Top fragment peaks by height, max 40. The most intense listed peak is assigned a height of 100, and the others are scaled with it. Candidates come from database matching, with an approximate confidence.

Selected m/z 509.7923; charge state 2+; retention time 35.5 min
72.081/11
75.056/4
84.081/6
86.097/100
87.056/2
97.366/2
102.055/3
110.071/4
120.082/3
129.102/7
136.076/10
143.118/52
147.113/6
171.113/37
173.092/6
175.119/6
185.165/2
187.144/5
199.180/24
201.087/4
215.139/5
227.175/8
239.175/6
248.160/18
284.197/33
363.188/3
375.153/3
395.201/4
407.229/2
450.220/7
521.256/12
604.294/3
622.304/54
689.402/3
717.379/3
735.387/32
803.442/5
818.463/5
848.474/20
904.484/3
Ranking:
#1 GILITASDTK (very strong)
Modified residues: none
Elemental formula: C44H79N11O16
Calculated mass: 1017.5706 Da
Precursor mass error: -0.6 ppm
Matched intensity: 85%
Cleavages seen: 8 of 9
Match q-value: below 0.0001
From protein: Mannose-binding protein / fructose-binding protein / ribose-binding protein (Pden_0505, A1AZC3)
Residues: 86-95
Taxon: Paracoccus denitrificans
Observed mass: 1017.570 Da
Annotation:
72.081/11 <?>
75.056/4 <?>
84.081/6 <immonium K-NH3>
86.097/100 <immonium L/I>
87.056/2 <?>
97.366/2 <?>
102.055/3 <?>
110.071/4 <?>
120.082/3 <?>
129.102/7 <y1-H2O>
136.076/10 <?>
143.118/52 <a2>
147.113/6 <y1>
171.113/37 <b2>
173.092/6 <int TA>
175.119/6 <?>
185.165/2 <?>
187.144/5 <int IT-CO>
199.180/24 <int IL-CO>
201.087/4 <?>
215.139/5 <int IT>
227.175/8 <int IL>
239.175/6 <?>
248.160/18 <y2>
284.197/33 <b3>
363.188/3 <y3>
375.153/3 <int TASD>
395.201/4 <?>
407.229/2 <?>
450.220/7 <y4>
521.256/12 <y5>
604.294/3 <y6-H2O>
622.304/54 <y6>
689.402/3 <?>
717.379/3 <y7-H2O>
735.387/32 <y7>
803.442/5 <?>
818.463/5 <?>
848.474/20 <y8>
904.484/3 <?>

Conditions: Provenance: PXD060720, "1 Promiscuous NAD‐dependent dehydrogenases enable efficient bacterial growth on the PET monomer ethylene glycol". The origin of the sample is Paracoccus denitrificans SD1. Conditions of this sample: material: cells. Digestion: trypsin. These are HCD spectra acquired on Orbitrap Exploris 480.